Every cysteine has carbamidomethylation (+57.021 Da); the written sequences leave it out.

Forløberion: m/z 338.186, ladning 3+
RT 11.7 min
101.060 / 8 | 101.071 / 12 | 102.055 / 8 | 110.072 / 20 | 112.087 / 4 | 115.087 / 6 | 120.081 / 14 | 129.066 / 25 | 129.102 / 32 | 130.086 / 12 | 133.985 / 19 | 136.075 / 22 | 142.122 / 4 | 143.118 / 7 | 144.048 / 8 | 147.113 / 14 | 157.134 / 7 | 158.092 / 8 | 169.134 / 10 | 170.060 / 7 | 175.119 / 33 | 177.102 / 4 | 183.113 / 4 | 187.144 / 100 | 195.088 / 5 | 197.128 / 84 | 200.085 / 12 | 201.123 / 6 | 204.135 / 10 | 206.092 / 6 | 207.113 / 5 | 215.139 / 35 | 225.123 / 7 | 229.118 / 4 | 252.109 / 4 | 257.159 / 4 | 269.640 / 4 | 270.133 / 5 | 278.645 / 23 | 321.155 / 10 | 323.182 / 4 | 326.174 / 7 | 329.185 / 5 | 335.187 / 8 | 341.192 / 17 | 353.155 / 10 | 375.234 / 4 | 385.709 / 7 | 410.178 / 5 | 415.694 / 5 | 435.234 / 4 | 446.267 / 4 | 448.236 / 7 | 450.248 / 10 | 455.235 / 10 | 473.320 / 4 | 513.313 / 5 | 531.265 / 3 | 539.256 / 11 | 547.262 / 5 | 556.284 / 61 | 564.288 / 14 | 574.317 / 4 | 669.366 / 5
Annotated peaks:
- 556.284: y5
- 215.139: a2
- 129.102: y1-H2O
- 278.645: y5^2
- 110.072: imm(H)
- 341.192: y3
- 147.113: y1
- 130.086: y1-NH3
- 539.256: y5-NH3
- 455.235: y4
- 353.155: int. TNH
- 204.135: y2
- 335.187: y6^2
- 102.055: a1
- 225.123: b2-H2O
- 326.174: b3-H2O
- 385.709: y7^2
- 270.133: y5-NH3^2
- 669.366: y6
- 410.178: int. TNHG
- 323.182: y3-H2O
- 269.640: y5-H2O^2
Interpretation: EITITNHGK 99%
Modifications: none
Molecular formula: C43H73N13O15
Matched intensity: 38%
Order taken from the database: E1-I2

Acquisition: The sample under study is from Homo sapiens. Cleaved with trypsin. MS2 fragmentation method: HCD.